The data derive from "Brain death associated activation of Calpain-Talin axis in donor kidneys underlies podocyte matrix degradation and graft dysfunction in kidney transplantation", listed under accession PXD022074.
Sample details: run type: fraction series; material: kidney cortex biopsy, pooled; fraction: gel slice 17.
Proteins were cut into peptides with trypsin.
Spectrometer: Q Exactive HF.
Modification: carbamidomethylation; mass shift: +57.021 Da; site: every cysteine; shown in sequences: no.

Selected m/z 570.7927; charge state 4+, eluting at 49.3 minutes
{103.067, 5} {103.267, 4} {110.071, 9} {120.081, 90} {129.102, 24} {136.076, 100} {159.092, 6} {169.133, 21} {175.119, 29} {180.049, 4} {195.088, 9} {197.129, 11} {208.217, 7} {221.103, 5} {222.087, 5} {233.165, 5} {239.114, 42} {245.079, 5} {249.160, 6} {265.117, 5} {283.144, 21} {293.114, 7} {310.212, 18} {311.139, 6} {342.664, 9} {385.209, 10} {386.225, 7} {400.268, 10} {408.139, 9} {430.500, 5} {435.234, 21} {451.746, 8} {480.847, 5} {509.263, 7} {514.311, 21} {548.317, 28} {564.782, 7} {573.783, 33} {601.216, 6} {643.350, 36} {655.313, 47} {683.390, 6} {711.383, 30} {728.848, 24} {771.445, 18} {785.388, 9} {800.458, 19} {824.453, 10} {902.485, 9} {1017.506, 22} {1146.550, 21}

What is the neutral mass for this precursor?
It comes to 2279.142 Da, via (m/z − 1.00728) × 4.

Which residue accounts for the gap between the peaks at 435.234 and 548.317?
Between the peaks lies a gap of 113.083, matching leucine or isoleucine (L/I), for which the residue mass is 113.084.

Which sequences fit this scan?
THPVLYLFYEDMKENPKR
Confidence: 99%

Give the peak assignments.
136.076 imm(Y); 120.081 imm(F); 655.313 y(10)++; 239.114 b(2); 643.350 y(5); 573.783 y(9)++; 711.383 b(6); 175.119 y(1); 548.317 b(5); 728.848 y(11)++; 1017.506 y(8); 1146.550 y(9); 283.144 internal FY-CO; 514.311 y(4); 435.234 b(4); 169.133 internal PV-CO; 771.445 y(6); 310.212 internal PVL; 197.129 internal PV; 400.268 y(3); 824.453 b(7); 902.485 y(7); 110.071 imm(H); 408.139 internal YED; 785.388 y(12)++; 451.746 y(7)++; 386.225 y(6)++; 293.114 internal YE; 509.263 y(8)++; 564.782 y(9)-H2O++; 311.139 internal FY; 683.390 a(6); 221.103 b(2)-H2O; 265.117 internal YE-CO

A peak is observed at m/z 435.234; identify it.
You are looking at b(4) at m/z 435.234, which corresponds to the first 4 residues (THPV), charge 1+.

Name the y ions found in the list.
y1, y3, y4, y5, y6, y7, y8, y9, y10, y11 and y12.

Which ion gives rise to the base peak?
At m/z 136.076: imm(Y), corresponding to the immonium ion of tyrosine.

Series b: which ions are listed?
b2, b4, b5, b6 and b7.